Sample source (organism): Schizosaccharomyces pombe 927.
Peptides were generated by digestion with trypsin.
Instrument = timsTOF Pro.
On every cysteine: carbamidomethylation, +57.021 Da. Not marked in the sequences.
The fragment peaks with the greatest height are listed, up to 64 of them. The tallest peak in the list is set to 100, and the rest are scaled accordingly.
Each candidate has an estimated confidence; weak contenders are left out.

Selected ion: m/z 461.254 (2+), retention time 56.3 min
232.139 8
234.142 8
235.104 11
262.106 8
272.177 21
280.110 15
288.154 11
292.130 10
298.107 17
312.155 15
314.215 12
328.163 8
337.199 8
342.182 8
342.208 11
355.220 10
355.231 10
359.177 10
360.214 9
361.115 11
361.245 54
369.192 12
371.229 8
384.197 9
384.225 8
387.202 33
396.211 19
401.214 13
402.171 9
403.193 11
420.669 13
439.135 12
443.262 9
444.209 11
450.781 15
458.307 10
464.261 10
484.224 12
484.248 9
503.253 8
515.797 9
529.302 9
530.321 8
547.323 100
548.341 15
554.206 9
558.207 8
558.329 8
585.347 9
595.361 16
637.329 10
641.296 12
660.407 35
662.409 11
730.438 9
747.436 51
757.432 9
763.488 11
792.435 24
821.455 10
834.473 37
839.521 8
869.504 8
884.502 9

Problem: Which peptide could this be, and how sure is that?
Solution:
1. SSSLWLTK [0.99]

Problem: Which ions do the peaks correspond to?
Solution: 547.323: y4, 361.245: y3, 747.436: y6, 834.473: y7, 660.407: y5, 387.202: internal-SLW, 369.192: internal-SLW-H2O, 288.154: internal-SSL, 262.106: b3

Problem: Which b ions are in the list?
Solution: b3.

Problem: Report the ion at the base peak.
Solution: mz=547.323; ion=y4; description=the last 4 residues (WLTK), charge 1+

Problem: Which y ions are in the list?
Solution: y3, y4, y5, y6 and y7.

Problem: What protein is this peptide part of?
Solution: Dipeptidyl-peptidase 5 (SPBC1711.12, Q9P778), residues 375 to 382.